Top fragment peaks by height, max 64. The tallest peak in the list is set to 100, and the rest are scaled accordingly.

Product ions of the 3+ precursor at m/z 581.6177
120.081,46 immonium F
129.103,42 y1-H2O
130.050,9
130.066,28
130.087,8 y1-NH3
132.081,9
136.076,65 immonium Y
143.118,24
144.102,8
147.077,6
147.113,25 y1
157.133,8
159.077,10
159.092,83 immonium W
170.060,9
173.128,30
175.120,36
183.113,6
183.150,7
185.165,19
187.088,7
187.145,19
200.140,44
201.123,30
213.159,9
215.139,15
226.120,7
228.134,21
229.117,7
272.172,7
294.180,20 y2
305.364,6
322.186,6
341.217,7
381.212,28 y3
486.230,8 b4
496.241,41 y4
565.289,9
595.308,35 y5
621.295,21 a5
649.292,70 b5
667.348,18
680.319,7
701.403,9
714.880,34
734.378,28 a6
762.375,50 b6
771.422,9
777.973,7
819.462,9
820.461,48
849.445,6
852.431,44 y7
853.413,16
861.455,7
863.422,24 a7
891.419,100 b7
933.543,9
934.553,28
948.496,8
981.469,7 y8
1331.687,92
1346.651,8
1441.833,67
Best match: EREAYLEWAVDSFK
Match confidence: high, 99%
Modifications: none
Calculated monoisotopic mass: 1741.8312 Da
Explained intensity: 49%
Bonds covered: 9 of 13
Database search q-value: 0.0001
Source protein: 5-methyltetrahydropteroyltriglutamate--homocysteine S-methyltransferase (BJF96_g7492, A0A2J8FR33)
Position in protein: 624-637
Observed mass: 1741.831 Da

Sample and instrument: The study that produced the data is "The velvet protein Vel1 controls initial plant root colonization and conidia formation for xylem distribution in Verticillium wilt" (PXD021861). The sample was taken from Verticillium dahliae JR2. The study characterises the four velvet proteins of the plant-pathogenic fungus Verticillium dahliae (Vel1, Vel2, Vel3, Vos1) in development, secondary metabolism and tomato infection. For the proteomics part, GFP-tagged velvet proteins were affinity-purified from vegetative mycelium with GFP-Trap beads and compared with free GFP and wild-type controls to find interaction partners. Recorded for this sample: strain: JR2; material: mycelium; medium: potato dextrose medium; time: 72 h growth; extract: GFP-Trap affinity pull-down. Digestion enzyme: trypsin. Acquisition instrument: Q Exactive HF. The peak lists were processed by MaxQuant, which moves fragments of known charge to their 1+ m/z.